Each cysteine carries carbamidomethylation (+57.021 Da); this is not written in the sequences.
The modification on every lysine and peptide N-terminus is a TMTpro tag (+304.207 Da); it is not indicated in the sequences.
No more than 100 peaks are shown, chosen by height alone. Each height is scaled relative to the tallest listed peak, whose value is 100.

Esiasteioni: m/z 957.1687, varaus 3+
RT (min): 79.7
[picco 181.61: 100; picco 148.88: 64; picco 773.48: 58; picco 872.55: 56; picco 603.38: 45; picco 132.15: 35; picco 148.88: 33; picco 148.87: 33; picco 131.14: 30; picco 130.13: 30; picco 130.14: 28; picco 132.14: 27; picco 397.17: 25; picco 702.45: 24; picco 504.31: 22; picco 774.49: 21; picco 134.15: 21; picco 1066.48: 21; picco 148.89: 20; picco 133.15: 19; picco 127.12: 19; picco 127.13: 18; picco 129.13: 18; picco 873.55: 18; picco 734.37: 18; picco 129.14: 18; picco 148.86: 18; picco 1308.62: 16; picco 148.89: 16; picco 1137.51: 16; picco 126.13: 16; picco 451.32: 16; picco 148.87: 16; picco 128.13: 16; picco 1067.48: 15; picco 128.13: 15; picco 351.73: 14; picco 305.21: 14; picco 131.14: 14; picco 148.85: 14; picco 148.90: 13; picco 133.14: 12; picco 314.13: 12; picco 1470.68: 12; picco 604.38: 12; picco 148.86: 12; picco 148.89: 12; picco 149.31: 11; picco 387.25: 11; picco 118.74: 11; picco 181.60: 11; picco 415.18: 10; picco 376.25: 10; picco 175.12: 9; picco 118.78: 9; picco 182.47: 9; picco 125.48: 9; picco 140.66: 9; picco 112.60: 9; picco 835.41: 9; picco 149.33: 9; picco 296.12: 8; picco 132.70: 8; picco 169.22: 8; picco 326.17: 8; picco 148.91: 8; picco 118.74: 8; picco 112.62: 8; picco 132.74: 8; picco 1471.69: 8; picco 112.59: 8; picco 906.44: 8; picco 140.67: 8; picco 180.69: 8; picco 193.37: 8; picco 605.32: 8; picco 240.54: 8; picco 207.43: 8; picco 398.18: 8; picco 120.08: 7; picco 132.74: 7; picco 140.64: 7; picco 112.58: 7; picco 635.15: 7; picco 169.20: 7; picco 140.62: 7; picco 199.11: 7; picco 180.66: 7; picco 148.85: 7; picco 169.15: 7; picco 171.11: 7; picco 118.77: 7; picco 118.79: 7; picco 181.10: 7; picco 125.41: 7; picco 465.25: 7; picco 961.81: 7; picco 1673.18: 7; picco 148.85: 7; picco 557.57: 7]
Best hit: AGAVVAVPTDTLYGLACAASCSAALR
Confidence: strong, 90%
Monoisotopic mass: 2868.4798 Da; Explained intensity: 48%; Protein: Threonylcarbamoyl-AMP synthase (YRDC, Q86U90); Residues: 79-104; Species: Homo sapiens; Measured neutral mass: 2868.484 Da
Explained peaks: 175.12 [y1 +R], 835.41 [y8], 906.44 [y9 +A], 1066.48 [y10 +C], 1137.51 [y11 +A], 1470.68 [y14 +YGL], 376.25 [b1 +A], 504.31 [b3 +GA], 603.38 [b4 +V], 702.45 [b5 +V], 773.48 [b6 +A], 872.55 [b7 +V], 296.12 [int PTD-H2O], 314.13 [int PTD], 415.18 [int PTDT], 305.21 [whole tag], 126.13 [tag reporter], 127.12 [tag reporter], 127.13 [tag reporter], 128.13 [tag reporter], 128.13 [tag reporter], 129.13 [tag reporter], 129.14 [tag reporter], 130.13 [tag reporter], 130.14 [tag reporter], 131.14 [tag reporter], 131.14 [tag reporter], 132.14 [tag reporter], 132.15 [tag reporter], 133.14 [tag reporter], 133.15 [tag reporter], 134.15 [tag reporter], 604.38 [b4 isotope], 774.49 [b6 isotope], 873.55 [b7 isotope], 1067.48 [y10 isotope], 1471.69 [y14 isotope]

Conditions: The biological source of the sample is Homo sapiens. The sample: material: Merkel cell carcinoma cells. The digestion used trypsin. The peptide ions were fragmented by HCD; the mass spectrometer was Orbitrap Eclipse.